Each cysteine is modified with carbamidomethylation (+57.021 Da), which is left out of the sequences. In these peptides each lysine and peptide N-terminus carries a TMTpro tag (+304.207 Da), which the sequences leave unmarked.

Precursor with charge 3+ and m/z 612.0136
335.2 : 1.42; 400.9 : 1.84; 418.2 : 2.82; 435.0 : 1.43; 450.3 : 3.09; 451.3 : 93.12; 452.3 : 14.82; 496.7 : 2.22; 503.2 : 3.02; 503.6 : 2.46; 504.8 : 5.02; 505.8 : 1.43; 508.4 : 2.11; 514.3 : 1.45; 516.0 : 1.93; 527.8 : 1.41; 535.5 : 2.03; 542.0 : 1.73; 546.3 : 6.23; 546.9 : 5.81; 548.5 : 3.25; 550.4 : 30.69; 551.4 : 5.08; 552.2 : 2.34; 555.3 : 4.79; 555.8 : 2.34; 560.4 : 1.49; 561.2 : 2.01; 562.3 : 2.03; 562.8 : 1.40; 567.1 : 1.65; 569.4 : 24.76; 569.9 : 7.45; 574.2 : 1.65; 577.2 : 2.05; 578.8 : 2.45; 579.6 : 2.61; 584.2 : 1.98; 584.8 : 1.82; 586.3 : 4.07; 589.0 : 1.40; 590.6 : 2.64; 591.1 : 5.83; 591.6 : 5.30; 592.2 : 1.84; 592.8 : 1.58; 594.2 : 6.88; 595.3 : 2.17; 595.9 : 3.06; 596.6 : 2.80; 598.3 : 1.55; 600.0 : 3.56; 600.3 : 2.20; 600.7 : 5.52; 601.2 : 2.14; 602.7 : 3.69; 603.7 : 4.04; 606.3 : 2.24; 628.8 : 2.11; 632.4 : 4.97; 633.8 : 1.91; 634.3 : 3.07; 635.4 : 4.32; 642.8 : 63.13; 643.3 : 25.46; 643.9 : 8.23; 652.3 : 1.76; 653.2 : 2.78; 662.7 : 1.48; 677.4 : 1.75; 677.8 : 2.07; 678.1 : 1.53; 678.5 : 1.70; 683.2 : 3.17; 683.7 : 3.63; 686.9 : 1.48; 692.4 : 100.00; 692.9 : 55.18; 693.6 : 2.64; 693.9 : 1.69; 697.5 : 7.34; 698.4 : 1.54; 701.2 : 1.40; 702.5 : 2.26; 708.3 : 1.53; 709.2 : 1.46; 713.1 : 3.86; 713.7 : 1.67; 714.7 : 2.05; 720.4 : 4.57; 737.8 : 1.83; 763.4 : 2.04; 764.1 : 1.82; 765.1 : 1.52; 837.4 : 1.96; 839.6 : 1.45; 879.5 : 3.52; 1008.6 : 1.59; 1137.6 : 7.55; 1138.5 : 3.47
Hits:
1) LTLSCEEFVK	0.99
Modifications: only the fixed ones
Theoretical neutral mass: 1833.0203 Da
Precursor mass error: -0.7 ppm
Bonds covered: 7 of 9
Organism: Homo sapiens
Precursor neutral mass: 1833.019 Da
Fragment matches:
418.2,b1
451.3,y1
452.3,y1 isotope
504.8,b6++
550.4,y2
551.4,y2 isotope
569.4,b7++
632.4,b3
642.8,b8++
692.4,b9++
697.5,y3
698.4,y3 isotope
879.5,b5
1137.6,b7
1138.5,b7 isotope

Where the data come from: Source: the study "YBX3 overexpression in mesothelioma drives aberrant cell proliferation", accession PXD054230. Species of origin: Homo sapiens. Sample conditions: material: cultured cells; mixed conditions: mesothelioma patient-derived cell lines 7T, 8T, 13T and healthy primary control cells. Protease used: trypsin. Recorded with CID fragmentation (instrument: Orbitrap Fusion Lumos). Fragment masses are of low resolution, good to about 0.5 m/z.